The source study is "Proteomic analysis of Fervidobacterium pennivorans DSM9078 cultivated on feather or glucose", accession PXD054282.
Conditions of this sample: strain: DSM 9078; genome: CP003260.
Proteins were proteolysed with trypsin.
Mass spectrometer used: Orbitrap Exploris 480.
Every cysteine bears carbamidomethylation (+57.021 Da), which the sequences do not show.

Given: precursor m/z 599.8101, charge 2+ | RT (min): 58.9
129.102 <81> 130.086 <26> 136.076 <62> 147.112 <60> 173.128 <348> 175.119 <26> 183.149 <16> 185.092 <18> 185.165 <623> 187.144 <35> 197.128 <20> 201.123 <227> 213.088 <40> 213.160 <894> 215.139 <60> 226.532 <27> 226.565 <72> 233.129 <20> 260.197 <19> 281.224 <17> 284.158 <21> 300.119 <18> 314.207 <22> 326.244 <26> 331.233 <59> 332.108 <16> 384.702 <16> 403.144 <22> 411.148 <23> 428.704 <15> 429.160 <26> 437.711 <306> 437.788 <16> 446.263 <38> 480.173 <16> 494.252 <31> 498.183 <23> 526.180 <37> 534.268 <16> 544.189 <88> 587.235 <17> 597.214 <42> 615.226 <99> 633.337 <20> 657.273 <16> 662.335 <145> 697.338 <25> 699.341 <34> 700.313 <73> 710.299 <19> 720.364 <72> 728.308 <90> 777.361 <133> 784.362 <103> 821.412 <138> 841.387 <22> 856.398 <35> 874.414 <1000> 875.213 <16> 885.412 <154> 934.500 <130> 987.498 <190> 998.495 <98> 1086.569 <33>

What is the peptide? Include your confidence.
TVITSVEM[Oxidation]FR
Confidence: very strong
Also possible: none

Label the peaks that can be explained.
a(2) 173.128; y(1) 175.119; b(2) 201.123; b(3) 314.207; y(4)-CH4SO 534.268; y(5)-CH4SO 633.337; y(5) 697.338; y(6)-CH4SO 720.364; y(6) 784.362; y(7)-CH4SO 821.412; y(7) 885.412; y(8)-CH4SO 934.500; y(8) 998.495
Probable second peptide in the scan: IVIPDSEDALK, charge 2, m/z 600.33; its peaks: y(1) 147.112; b(2) 213.160; y(2) 260.197; b(3) 326.244; y(3) 331.233; y(4) 446.263; y(6) 662.335; y(7) 777.361; y(8) 874.414; y(9) 987.498; y(10) 1086.569